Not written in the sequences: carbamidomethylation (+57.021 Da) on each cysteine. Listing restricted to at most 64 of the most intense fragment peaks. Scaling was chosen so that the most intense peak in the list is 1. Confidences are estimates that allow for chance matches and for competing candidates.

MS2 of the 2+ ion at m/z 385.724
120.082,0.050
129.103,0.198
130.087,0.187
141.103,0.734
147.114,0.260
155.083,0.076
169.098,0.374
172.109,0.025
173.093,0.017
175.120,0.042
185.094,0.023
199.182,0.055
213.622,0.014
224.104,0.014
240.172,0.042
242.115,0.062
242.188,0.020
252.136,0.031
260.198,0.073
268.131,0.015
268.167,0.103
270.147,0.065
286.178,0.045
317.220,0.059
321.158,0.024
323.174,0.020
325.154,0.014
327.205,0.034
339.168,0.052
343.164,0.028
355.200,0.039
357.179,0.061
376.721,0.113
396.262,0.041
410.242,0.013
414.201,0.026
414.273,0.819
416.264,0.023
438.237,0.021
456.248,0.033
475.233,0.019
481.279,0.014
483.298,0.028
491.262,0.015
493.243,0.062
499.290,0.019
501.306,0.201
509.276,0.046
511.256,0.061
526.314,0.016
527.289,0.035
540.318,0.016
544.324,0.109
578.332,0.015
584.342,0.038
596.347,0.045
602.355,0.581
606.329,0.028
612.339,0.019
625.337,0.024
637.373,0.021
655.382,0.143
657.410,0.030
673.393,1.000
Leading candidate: PATSPGLK
Confidence: secure, 99%
Backbone bonds with an ion: 7 of 7
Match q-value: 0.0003
Protein: Cyclin-T-like (LOC113504303, A0A7E5WQB7)
Position in protein: 728-735
Cleavage: one end was not made by the enzyme
Order not shown by the fragments: none
Peak assignments: 673.393 y7; 414.273 y4; 141.103 a2; 602.355 y6; 169.098 b2; 147.114 y1; 501.306 y5; 129.103 y1-H2O; 130.087 y1-NH3; 655.382 y7-H2O; 376.721 p-H2O²⁺; 268.167 int(PGL); 155.083 int(PG); 260.198 y2; 270.147 b3; 493.243 b6-H2O; 242.115 int(SPG); 511.256 b6; 357.179 b4; 317.220 y3; 339.168 b4-H2O; 396.262 y4-H2O; 355.200 int(SPGL); 584.342 y6-H2O; 252.136 b3-H2O; 606.329 b7-H2O; 483.298 y5-H2O; 343.164 int(TSPG); 185.094 int(SP); 242.188 y2-H2O; 173.093 int(AT); 224.104 int(SPG-H2O)

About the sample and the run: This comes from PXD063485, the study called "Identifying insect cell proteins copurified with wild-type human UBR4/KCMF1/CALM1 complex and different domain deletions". The material is from Trichoplusia ni. Complexes overexpressed in High Five cells, purified by HisTrap and size-exclusion chromatography; in-solution urea denaturation, DTT/IAA, digestion with trypsin, LysC or AspN (semi-specific N-terminal search); Orbitrap Exploris 480. The sample: strain: High Five cells; material: purified recombinant human UBR4/KCMF1/CALM1 complex with copurified insect proteins; extract: HisTrap affinity and size-exclusion purification. Protein cleavage by trypsin. Recorded with HCD fragmentation (instrument: Orbitrap Exploris 480).